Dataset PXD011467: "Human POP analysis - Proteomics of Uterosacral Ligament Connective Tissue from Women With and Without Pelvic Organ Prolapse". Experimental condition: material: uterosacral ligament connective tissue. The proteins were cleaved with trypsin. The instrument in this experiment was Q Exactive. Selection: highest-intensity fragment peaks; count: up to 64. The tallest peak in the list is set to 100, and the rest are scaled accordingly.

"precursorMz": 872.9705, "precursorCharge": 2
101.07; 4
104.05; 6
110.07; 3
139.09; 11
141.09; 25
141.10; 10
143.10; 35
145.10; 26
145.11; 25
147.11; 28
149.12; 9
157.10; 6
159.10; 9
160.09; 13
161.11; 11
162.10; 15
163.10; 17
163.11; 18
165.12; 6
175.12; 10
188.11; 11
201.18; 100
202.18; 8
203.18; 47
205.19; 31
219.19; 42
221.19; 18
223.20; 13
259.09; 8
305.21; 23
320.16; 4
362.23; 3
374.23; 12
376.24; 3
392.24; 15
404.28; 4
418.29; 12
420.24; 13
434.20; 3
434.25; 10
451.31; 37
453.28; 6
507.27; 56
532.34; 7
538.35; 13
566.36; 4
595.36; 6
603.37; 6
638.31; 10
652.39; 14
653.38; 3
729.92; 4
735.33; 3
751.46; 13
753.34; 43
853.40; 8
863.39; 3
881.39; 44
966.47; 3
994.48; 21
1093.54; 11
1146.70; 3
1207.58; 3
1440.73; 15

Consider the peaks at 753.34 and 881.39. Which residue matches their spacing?
The two peaks differ by 128.05; this matches glutamine (Q), residue mass 128.06.

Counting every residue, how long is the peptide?
Number of residues: 10.

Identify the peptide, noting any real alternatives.
(+304.21)-SDMDQIVNSK(+304.21) (confident)

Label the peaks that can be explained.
{"y1 +K(+304.21)": 451.31, "y2 +S": 538.35, "y3 +N": 652.39, "y4 +V": 751.46, "b1 +(+304.21)-S": 392.24, "b2 +D": 507.27, "b3 +M": 638.31, "b4 +D": 753.34, "b5 +Q": 881.39, "b6 +I": 994.48, "b7 +V": 1093.54, "b8 +N": 1207.58, "b4-H2O": 735.33, "b5-H2O": 863.39, "a5": 853.40, "immonium Q": 101.07, "immonium M": 104.05}

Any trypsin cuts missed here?
None present.

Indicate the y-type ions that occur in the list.
y1, y2, y3 and y4.

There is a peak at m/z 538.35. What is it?
m/z 538.35, ion y2, the last 2 residues (SK), charge 1+.

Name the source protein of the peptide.
Protein Niban 1 (NIBAN1, Q9BZQ8), residues 311 to 320.